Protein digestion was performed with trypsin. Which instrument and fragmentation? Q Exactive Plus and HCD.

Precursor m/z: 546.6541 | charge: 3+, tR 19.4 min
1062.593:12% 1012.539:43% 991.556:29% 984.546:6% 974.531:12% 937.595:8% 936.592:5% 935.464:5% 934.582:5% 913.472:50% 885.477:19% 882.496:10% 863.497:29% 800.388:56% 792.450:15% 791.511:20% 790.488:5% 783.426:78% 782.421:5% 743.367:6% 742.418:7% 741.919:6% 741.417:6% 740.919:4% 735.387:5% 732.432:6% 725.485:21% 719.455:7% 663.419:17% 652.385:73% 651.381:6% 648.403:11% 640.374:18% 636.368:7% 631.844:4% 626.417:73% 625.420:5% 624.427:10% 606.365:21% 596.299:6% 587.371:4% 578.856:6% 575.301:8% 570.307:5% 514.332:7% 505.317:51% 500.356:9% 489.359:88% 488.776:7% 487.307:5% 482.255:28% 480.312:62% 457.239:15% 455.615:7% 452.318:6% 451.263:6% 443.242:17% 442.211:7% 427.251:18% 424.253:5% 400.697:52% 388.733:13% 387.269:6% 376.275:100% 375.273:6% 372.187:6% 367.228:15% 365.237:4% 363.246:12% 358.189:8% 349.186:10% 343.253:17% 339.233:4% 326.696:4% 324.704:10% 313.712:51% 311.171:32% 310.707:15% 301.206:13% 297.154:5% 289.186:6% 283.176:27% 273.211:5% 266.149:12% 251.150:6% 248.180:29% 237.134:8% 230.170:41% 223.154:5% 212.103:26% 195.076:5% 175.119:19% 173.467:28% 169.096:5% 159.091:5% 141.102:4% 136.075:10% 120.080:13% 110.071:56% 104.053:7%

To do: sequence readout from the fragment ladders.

Precursor at m/z 546.6541 and 3+, hence neutral mass 1636.940 Da.

y series, reading in from the C-terminus, initial value water plus a proton (19.018):
y1 376.275: +357.257 = K(+229.16)
y2 489.359: +113.084 = L/I
y3 626.417: +137.058 = H
y4 725.485: +99.068 = V
Gap between the last y ion and the whole peptide (MH+): 912.46 = residues left unassigned

b series, N-terminal residue first, counted from a proton (1.007):
b1 367.228: +366.221 = H with the terminal +229.16
b2 482.255: +115.027 = D
b(n) 596.299: +114.044 = a mass that would fit N, or G + G
b(n) 743.367: +147.068 = F
b(n) 800.388: +57.021 = G
b(n) 913.472: +113.084 = L/I
b(n) 1012.539: +99.067 = V
Taking water and the last b ion from MH+ leaves 607.40 = residues left unassigned

What the steps support is (tmt)-HD[114.044 Da]FGLVHLK(tmt); they leave the rest open. Leu and Ile weigh the same, so both are written L.

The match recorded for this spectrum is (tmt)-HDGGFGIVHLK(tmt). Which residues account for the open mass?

114.044: GG, 114.043 by calculation
Peptide mass: 1636.946 Da (calculated).

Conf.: confident, 99%
Fragment ions: y1 (376.28) | y2 (489.36) | y3 (626.42) | imm. H (110.07) | b6 (800.39) | b6(2+) (400.70) | y3(2+) (313.71) | b7 (913.47) | b8 (1012.54) | tag ion (230.17) | b2 (482.26) | y4 (725.49) | a7 (885.48) | b7(2+) (457.24) | b1 (367.23) | imm. F (120.08) | y4(2+) (363.25) | b9(2+) (575.30) | int(VH) (237.13) | y10(2+) (636.37) | b4 (596.30) | b5(2+) (372.19) | a8 (984.55) | b5 (743.37) | int(HL) (251.15) | y9(2+) (578.86) | int(HL-CO) (223.15) | a1 (339.23) | b10(2+) (631.84)